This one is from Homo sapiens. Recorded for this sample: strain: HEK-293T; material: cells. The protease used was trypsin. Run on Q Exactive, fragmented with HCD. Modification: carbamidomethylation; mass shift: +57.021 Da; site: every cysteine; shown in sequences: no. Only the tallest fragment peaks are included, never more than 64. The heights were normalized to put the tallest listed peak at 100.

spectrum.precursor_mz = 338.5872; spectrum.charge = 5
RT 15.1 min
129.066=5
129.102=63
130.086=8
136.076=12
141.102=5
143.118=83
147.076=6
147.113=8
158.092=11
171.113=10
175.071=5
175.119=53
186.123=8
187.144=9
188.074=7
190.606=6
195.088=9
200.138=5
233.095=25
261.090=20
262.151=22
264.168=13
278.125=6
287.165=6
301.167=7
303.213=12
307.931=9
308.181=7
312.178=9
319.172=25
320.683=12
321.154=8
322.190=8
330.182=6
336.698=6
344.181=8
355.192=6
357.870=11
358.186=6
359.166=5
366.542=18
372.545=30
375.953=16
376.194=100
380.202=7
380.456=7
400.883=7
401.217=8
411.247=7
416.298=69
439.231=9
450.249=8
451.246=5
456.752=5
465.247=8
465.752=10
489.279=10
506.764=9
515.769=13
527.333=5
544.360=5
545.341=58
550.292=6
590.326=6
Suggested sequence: GLGKGHKFHHTIGGSR
Assignment confidence: high
Formula: C74H117N27O19; Monoisotopic mass: 1687.9019 Da; Intensity explained: 38%; Bonds covered: 7 of 15; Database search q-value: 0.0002; Organism: Homo sapiens
Fragment assignments:
129.066=5 = none
129.102=63 = none
130.086=8 = none
136.076=12 = none
141.102=5 = none
143.118=83 = a2
147.076=6 = none
147.113=8 = none
158.092=11 = y1-NH3
171.113=10 = b2
175.071=5 = none
175.119=53 = y1
186.123=8 = none
187.144=9 = none
188.074=7 = none
190.606=6 = none
195.088=9 = none
200.138=5 = a3
233.095=25 = none
261.090=20 = none
262.151=22 = y2
264.168=13 = none
278.125=6 = none
287.165=6 = none
301.167=7 = none
303.213=12 = none
307.931=9 = none
308.181=7 = none
312.178=9 = none
319.172=25 = y3
320.683=12 = none
321.154=8 = none
322.190=8 = none
330.182=6 = none
336.698=6 = none
344.181=8 = none
355.192=6 = y7-H2O(2+)
357.870=11 = none
358.186=6 = y4-H2O
359.166=5 = y4-NH3
366.542=18 = none
372.545=30 = none
375.953=16 = none
376.194=100 = y4
380.202=7 = int(GKGH)
380.456=7 = none
400.883=7 = b11(3+)
401.217=8 = b11(3+)+i
411.247=7 = none
416.298=69 = none
439.231=9 = none
450.249=8 = none
451.246=5 = none
456.752=5 = none
465.247=8 = none
465.752=10 = none
489.279=10 = y5
506.764=9 = none
515.769=13 = none
527.333=5 = none
544.360=5 = none
545.341=58 = none
550.292=6 = int(HKFH)
590.326=6 = y6